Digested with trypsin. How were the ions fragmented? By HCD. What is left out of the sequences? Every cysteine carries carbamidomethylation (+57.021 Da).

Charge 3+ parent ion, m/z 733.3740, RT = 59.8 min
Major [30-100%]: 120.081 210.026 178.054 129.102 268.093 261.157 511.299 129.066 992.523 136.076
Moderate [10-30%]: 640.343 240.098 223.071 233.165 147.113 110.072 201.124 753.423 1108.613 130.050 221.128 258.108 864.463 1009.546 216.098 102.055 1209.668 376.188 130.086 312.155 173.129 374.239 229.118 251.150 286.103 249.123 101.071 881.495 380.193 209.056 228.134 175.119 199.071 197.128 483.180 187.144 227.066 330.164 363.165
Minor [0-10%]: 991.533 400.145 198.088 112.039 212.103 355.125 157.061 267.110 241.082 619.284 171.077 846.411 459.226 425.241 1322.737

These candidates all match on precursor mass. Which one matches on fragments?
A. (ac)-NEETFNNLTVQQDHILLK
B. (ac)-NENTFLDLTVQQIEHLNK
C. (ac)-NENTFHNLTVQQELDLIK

B.

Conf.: 0.99
Ions assigned:
* 101.071 = imm Q
* 102.055 = imm E
* 110.072 = imm H
* 120.081 = imm F
* 129.066 = a1
* 129.102 = y1-H2O
* 130.086 = y1-NH3
* 147.113 = y1
* 157.061 = b1
* 173.129 = internal-TV-CO
* 198.088 = internal-NT-H2O
* 201.124 = internal-TV
* 216.098 = internal-NT
* 221.128 = internal-TF-CO
* 228.134 = internal-VQ
* 229.118 = internal-LD
* 249.123 = internal-TF
* 251.150 = internal-HL
* 258.108 = a2
* 261.157 = y2
* 267.110 = internal-EH
* 268.093 = b2-H2O
* 286.103 = b2
* 312.155 = internal-DLT-H2O
* 330.164 = internal-DLT
* 363.165 = internal-NTF
* 374.239 = y3
* 376.188 = internal-FLD
* 380.193 = internal-IEH
* 400.145 = b3
* 483.180 = b4-H2O
* 511.299 = y4
* 640.343 = y5
* 753.423 = y6
* 864.463 = y7-NH3
* 881.495 = y7
* 991.533 = y8-H2O
* 992.523 = y8-NH3
* 1009.546 = y8
* 1108.613 = y9
* 1209.668 = y10
* 1322.737 = y11